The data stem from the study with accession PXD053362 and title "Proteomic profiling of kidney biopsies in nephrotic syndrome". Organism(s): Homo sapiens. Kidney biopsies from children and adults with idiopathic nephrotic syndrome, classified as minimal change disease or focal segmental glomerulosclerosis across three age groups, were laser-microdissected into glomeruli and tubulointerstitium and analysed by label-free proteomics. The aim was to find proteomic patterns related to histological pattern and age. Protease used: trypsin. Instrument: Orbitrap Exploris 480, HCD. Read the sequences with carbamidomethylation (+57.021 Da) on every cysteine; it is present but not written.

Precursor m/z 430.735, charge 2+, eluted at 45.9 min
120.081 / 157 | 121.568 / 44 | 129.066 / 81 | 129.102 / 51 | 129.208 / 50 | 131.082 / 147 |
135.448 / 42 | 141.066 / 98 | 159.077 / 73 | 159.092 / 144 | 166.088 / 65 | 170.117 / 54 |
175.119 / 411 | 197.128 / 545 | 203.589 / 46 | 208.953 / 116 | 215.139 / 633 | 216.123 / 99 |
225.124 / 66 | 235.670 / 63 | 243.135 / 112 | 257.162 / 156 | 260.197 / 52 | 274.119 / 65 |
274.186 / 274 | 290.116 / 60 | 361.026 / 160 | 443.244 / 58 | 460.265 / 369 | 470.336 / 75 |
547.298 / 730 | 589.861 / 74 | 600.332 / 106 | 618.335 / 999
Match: ELASWVR
Match confidence: 0.98
Formula: C39H61N11O11
Calculated monoisotopic mass: 859.4552 Da
Matched intensity: 71%
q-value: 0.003
Species: Homo sapiens
Precursor neutral mass: 859.455 Da
Interpreted peaks: 618.335 [y5]; 547.298 [y4]; 215.139 [a2]; 175.119 [y1]; 460.265 [y3]; 274.186 [y2]; 257.162 [y2-NH3]; 131.082 [AS-CO internal]; 159.092 [immonium W]; 243.135 [b2]; 600.332 [y5-H2O]; 141.066 [AS-H2O internal]; 159.077 [AS internal]; 225.124 [b2-H2O]; 274.119 [SW internal]; 443.244 [y3-NH3]